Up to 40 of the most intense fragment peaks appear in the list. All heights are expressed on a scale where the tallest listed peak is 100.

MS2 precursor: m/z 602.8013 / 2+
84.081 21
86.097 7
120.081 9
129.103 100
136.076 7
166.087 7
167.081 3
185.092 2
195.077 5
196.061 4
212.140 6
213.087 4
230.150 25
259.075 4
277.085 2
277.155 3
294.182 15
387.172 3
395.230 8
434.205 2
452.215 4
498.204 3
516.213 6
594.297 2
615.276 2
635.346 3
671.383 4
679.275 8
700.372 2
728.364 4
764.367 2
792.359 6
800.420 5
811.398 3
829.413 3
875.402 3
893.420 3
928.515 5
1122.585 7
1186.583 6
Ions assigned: 166.087 [y1]; 294.182 [y2]; 395.230 [y3]; 671.383 [y5]; 800.420 [y6]; 928.515 [y7]; 277.085 [b2]; 277.155 [y2-NH3]; 213.087 [b2-CH4SO]; 259.075 [b2-H2O]; 387.172 [b3-H2O]; 516.213 [b4-H2O]; 679.275 [b5-H2O]; 792.359 [b6-H2O]; 84.081 [immonium K-NH3]; 86.097 [immonium L/I]; 120.081 [immonium F]; 136.076 [immonium Y]
Proposed peptides:
1. EM[Oxidation]KEYITKF (firm)
Monoisotopic mass: 1203.5846 Da
Precursor mass error: +2.9 ppm
Bonds covered: 6 of 8
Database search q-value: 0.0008
Species: Homo sapiens
Measured neutral mass: 1203.588 Da
Order taken from the database: E1-M2, Y5-I6

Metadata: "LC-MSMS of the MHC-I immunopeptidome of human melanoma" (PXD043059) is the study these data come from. Sample origin: Homo sapiens. The sample: extract: MHC class I immunoprecipitated peptides. Digestion enzyme: none used. Spectrometer: orbitrap.